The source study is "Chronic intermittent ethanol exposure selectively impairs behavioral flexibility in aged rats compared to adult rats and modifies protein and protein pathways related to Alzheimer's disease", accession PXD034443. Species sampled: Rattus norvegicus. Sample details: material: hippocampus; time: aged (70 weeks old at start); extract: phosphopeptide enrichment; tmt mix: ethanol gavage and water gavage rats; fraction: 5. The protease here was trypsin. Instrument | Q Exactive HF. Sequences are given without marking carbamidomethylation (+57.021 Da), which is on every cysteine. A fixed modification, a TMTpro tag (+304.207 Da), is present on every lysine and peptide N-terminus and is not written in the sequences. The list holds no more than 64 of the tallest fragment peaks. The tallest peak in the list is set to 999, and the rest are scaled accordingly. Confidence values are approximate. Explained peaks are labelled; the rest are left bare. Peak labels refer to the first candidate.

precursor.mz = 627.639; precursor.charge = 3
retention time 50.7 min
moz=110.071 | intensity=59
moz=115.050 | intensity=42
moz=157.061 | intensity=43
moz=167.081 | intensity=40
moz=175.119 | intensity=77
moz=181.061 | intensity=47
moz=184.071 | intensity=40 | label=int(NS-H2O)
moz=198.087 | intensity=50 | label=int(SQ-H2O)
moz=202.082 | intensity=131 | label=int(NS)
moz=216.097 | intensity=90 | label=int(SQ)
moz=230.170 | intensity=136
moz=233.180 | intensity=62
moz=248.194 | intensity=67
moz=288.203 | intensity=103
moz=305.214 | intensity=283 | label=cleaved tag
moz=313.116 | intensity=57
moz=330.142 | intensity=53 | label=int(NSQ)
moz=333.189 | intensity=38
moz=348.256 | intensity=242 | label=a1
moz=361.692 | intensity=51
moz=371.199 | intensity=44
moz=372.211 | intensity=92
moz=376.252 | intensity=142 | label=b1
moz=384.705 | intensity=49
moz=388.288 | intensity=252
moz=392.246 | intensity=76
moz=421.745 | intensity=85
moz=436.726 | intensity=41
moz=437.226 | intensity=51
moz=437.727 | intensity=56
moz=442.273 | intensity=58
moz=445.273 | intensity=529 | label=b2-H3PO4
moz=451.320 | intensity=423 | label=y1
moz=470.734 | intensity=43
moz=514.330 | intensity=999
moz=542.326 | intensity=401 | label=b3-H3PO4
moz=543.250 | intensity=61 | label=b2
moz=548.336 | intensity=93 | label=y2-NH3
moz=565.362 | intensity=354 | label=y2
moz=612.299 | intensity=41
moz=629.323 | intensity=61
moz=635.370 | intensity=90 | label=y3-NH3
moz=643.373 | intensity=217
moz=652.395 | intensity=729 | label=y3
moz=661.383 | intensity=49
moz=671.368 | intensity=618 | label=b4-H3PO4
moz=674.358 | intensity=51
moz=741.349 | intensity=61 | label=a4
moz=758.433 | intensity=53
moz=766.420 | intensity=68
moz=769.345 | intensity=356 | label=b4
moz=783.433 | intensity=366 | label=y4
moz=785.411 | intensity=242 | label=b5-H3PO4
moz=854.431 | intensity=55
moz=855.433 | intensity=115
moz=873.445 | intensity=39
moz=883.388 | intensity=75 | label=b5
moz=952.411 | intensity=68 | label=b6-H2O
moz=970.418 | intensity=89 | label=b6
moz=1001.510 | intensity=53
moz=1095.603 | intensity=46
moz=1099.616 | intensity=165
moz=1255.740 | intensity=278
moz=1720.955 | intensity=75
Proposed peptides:
* AS[+79.9663]PENSQMSNK | near certain
PTMs: phosphorylation on S2
Formula: C62[13C]14H128N17[15N]4O29PS
Monoisotopic mass: 1879.8996 Da
Explained intensity: 58%
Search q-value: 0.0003
From protein: Large subunit GTPase 1 homolog (Lsg1, Q5BJT6)
Position in protein: 347-357
Species: Rattus norvegicus
Neutral mass: 1879.895 Da
Residues the ladder does not order: P3-E4